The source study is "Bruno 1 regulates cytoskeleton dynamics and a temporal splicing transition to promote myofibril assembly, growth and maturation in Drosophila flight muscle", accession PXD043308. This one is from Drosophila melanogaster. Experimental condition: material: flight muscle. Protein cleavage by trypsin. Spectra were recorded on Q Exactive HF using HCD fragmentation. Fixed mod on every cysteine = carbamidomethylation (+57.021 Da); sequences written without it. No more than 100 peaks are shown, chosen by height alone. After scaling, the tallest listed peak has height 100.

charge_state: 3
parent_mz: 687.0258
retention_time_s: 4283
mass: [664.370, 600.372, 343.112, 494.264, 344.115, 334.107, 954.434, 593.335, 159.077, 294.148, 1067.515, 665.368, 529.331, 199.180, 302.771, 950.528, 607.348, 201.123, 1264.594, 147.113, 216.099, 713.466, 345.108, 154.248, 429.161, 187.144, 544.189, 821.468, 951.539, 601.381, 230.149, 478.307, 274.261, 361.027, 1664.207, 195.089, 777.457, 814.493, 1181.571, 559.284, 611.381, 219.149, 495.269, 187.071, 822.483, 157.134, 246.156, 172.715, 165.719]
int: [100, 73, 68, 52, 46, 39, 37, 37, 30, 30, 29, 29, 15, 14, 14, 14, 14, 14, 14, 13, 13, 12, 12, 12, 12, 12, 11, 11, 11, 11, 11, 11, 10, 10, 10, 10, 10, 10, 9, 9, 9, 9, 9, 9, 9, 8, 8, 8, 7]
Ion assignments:
y1+ +K 147.113
y2+ +M[Oxidation] 294.148
y4+ +SL 494.264
y5+ +V 593.335
y6+ +A 664.370
y7+ +I 777.457
b2+ +DA 187.071
b3+ +M[Oxidation] 334.107
b9+ 954.434
b10+ +L 1067.515
b11+ +N 1181.571
y2-CH4SO+ 230.149
y5-CH4SO+ 529.331
y6-CH4SO+ 600.372
b12-H2O+ 1264.594
a2+ 159.077
int(HG) 195.089
int(SL) 201.123
int(NT) 216.099
y4+ iso1 495.269
y6+ iso1 665.368
Peptide candidates:
1. DAM[Oxidation]VEVHGVLNTIAVSLM[Oxidation]K (prob. 0.99)
Modified residues: oxidation on M3 and oxidation on M18; Formula: C88H151N23O29S2; Error: +3.2 ppm; Share of listed intensity explained: 60%; Residues whose order the peaks leave open: D1-A2, V4-V9, S16-L17